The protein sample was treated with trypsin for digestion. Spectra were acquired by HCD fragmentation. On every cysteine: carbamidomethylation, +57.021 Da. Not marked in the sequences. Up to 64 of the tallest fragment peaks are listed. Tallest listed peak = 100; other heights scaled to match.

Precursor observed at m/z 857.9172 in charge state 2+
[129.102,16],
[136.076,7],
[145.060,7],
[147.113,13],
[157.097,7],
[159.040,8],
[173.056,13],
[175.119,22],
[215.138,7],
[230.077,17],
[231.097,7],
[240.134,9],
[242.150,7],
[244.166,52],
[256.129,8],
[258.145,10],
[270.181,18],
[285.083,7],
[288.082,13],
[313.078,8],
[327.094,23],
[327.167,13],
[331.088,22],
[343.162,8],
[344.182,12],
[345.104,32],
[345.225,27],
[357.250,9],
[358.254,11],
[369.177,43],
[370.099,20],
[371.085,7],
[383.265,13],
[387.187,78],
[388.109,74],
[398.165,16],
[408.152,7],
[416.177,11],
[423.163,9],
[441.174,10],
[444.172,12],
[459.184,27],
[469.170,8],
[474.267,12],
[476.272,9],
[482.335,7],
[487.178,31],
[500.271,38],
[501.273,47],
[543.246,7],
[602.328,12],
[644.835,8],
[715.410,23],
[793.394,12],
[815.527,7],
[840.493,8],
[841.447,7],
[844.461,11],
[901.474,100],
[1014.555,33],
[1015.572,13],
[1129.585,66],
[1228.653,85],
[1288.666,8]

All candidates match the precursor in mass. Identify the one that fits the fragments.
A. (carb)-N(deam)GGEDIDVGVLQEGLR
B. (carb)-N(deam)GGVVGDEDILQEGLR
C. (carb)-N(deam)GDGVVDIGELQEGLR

C: (carb)-N(deam)GDGVVDIGELQEGLR.

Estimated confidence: 99%
Marked peaks: 129.10 (int GV-CO) | 145.06 (int GD-CO) | 157.10 (int GV) | 159.04 (b1) | 173.06 (int GD) | 175.12 (y1) | 230.08 (int GDG) | 242.15 (int LQ) | 313.08 (b3-H2O) | 331.09 (b3) | 345.23 (y3) | 370.10 (b4-H2O) | 371.09 (b4-NH3) | 388.11 (b4) | 459.18 (a5) | 469.17 (b5-H2O) | 474.27 (y4) | 487.18 (b5) | 602.33 (y5) | 715.41 (y6) | 901.47 (y8) | 1014.56 (y9) | 1129.59 (y10) | 1228.65 (y11)